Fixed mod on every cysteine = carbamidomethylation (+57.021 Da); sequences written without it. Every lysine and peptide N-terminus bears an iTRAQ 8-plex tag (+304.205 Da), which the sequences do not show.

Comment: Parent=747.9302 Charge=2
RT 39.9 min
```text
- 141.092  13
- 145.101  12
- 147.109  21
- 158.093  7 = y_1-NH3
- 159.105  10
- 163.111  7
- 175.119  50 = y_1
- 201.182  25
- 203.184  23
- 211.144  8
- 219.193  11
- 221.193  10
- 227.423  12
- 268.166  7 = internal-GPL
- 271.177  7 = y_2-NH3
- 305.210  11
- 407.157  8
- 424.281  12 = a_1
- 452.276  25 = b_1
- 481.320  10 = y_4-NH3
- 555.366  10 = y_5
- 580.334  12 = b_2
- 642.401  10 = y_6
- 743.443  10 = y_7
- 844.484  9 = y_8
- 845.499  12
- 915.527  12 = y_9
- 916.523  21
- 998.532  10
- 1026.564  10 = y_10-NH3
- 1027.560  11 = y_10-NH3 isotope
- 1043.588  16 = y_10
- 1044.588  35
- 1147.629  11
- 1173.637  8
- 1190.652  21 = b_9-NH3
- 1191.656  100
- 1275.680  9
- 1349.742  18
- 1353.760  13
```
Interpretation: FQATTSGPLIR [confident]
Molecular formula: C60[13C]7H111N18[15N]O19
Theoretical neutral mass: 1493.8509 Da
Explained intensity: 37%
Bonds covered: 7 of 10
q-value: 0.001
Neutral mass: 1493.846 Da
Order not fixed by the main ion series: G7-I10

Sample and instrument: Organism: Capra hircus. Sample details: strain: Anhui white goat; material: ovary; itraq mix: prepubertal and pubertal ovaries. Proteins were cut into peptides with trypsin. Instrument | Q Exactive HF.